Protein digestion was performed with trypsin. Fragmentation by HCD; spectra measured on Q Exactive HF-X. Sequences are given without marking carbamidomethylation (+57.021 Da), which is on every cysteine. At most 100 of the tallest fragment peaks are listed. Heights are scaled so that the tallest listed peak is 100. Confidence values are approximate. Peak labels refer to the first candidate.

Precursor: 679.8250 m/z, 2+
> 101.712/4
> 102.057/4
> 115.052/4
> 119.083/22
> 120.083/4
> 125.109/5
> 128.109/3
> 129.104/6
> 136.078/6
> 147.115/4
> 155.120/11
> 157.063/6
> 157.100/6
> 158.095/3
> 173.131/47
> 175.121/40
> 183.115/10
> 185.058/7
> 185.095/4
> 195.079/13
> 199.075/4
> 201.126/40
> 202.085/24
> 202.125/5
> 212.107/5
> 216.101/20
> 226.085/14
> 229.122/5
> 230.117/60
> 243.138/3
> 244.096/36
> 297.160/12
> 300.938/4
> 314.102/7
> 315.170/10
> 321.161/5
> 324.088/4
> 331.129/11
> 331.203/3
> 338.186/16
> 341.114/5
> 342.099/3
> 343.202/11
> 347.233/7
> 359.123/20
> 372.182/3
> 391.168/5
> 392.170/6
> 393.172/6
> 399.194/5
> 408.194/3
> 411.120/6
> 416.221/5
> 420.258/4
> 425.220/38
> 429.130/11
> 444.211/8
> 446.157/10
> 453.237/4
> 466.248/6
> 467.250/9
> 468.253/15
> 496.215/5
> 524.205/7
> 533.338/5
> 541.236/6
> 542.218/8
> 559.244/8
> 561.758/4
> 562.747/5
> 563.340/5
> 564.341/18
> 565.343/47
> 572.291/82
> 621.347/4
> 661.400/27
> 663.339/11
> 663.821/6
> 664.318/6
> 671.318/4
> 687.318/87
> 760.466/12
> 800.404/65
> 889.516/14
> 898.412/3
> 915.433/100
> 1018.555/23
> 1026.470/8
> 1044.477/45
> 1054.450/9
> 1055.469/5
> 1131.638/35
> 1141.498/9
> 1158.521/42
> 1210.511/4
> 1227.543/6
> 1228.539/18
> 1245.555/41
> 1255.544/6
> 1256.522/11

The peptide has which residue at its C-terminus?
Arginine, i.e. R.

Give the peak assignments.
{"915.433": "y7", "687.318": "y5", "572.291": "y4", "800.404": "y6", "173.131": "a2", "1044.477": "y8", "1158.521": "y9", "1245.555": "y10", "201.126": "b2", "175.121": "y1", "425.220": "y3", "244.096": "internal NE", "202.085": "internal SN", "359.123": "internal NED", "216.101": "internal NE-CO", "338.186": "y2", "226.085": "internal NE-H2O", "297.160": "b3-H2O", "331.129": "internal SNE", "315.170": "b3", "446.157": "internal SNED", "183.115": "b2-H2O", "1141.498": "y9-NH3", "444.211": "b4", "1026.470": "y8-H2O", "542.218": "b5-NH3", "559.244": "b5", "136.078": "immonium Y", "1227.543": "y10-H2O", "541.236": "b5-H2O", "416.221": "a4", "229.122": "internal DL", "321.161": "y2-NH3", "341.114": "internal NED-H2O", "120.083": "immonium F", "102.057": "immonium E", "158.095": "y1-NH3", "408.194": "y3-NH3", "898.412": "y7-NH3"}

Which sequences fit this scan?
LSNEDLDFSYR - firm

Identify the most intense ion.
That peak, m/z 915.433, is y7: the last 7 residues (DLDFSYR), charge 1+.

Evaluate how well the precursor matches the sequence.
Calculated m/z: 679.8148; error: +15.0 ppm.

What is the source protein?
UDP-N-acetylenolpyruvoylglucosamine reductase (murB, A0AAW9K6B5, Carnobacterium maltaromaticum), residues 162 to 172.